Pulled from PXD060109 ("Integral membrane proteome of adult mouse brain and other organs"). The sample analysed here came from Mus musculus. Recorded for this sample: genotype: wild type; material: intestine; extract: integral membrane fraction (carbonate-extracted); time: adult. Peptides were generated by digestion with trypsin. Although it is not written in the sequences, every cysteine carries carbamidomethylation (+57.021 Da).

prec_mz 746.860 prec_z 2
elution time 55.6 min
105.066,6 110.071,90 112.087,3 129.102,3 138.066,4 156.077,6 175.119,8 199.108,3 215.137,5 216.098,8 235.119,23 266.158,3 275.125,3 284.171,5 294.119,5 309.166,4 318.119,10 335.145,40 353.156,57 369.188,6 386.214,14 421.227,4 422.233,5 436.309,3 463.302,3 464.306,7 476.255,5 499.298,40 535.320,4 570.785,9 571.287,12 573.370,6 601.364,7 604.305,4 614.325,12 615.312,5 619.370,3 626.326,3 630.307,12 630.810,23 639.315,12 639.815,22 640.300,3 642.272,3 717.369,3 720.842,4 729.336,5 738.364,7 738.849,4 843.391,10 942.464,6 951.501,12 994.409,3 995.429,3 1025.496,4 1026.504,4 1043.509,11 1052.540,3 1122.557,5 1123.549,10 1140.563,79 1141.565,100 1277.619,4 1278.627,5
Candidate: SQHPTVNDDLPNR
ID confidence: 99%
Competing matches: none found
PTMs: none
Formula: C61H97N21O23
Calculated mass: 1491.7066 Da
Intensity explained: 73%
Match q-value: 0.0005
Source protein: Flavin-containing monooxygenase 5 (Fmo5, P97872)
Position in protein: 280-292
Precursor neutral mass: 1491.705 Da
Specificity: one end was not made by the enzyme
Order not fixed by the main ion series: S1-Q2, N7-D8, P11-N12
Peak annotations: 110.07: immonium H | 112.09: immonium R-NH3 | 175.12: y1 | 199.11: internal-PT | 216.10: b2 | 235.12: internal-HP | 335.15: b3-H2O | 353.16: b3 | 369.19: y3-NH3 | 386.21: y3 | 499.30: y4 | 570.79: y10^2+ | 571.29: y10^2+ isotope | 614.33: y5 | 630.31: y11-H2O^2+ | 639.32: y11^2+ | 642.27: internal-PTVNDD | 843.39: y7 | 942.46: y8 | 1025.50: y9-H2O | 1026.50: y9-H2O isotope | 1043.51: y9 | 1122.56: y10-H2O | 1140.56: y10 | 1141.57: y10 isotope | 1277.62: y11 | 1278.63: y11 isotope